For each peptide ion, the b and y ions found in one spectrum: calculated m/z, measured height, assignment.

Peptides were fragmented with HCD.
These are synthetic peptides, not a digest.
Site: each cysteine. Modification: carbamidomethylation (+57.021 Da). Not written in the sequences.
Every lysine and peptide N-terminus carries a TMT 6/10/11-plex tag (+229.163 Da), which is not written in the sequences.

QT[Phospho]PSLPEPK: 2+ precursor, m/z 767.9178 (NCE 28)
358.229	12	b1
376.276	3	y1
473.328	52	y2
539.243	40	b2
602.371	1	y3
699.424	43	y4
723.328	1	b4
812.508	7	y5
836.412	7	b5
899.540	3	y6
996.593	100	y7
1062.507	6	b7

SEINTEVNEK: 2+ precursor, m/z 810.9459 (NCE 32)
317.202	40	b1
376.276	80	y1
446.245	100	b2
505.318	40	y2
559.329	60	b3
619.361	60	y3
673.372	40	b4
718.430	60	y4
774.419	20	b5
847.472	40	y5
903.462	60	b6
948.520	40	y6
1002.531	40	b7
1062.563	60	y7
1116.573	20	b8
1175.647	40	y8
1245.616	40	b9

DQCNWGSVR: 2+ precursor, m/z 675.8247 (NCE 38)
175.119	100	y1
274.187	11	y2
345.197	67	b1
418.241	17	y4
473.256	22	b2
604.320	17	y5
633.286	22	b3
718.363	17	y6
747.329	67	b4
878.394	11	y7
933.409	17	b5
990.430	28	b6
1006.452	67	y8
1077.462	28	b7
1176.531	11	b8

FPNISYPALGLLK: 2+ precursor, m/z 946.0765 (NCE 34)
376.276	38	y1
377.239	100	b1
470.823	2	y7++
474.291	3	b2
489.360	23	y2
552.355	1	y8++
588.334	15	b3
602.444	7	y3
659.465	27	y4
701.418	19	b4
757.961	10	y12++
772.549	11	y5
788.450	20	b5
843.586	5	y6
940.639	83	y7
951.514	30	b6
1048.567	1	b7
1103.703	14	y8
1119.604	5	b8
1190.735	23	y9
1232.688	6	b9
1289.709	5	b10
1303.819	5	y10
1402.793	5	b11
1417.862	2	y11
1514.914	31	y12

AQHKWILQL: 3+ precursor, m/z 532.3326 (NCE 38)
132.102	4	y1
260.160	5	y2
283.666	17	b3++
301.207	4	b1
373.245	1	y3
429.266	14	b2
462.295	100	b4++
555.335	50	b5++
566.325	4	b3
611.877	36	b6++
668.419	13	b7++
732.448	2	b8++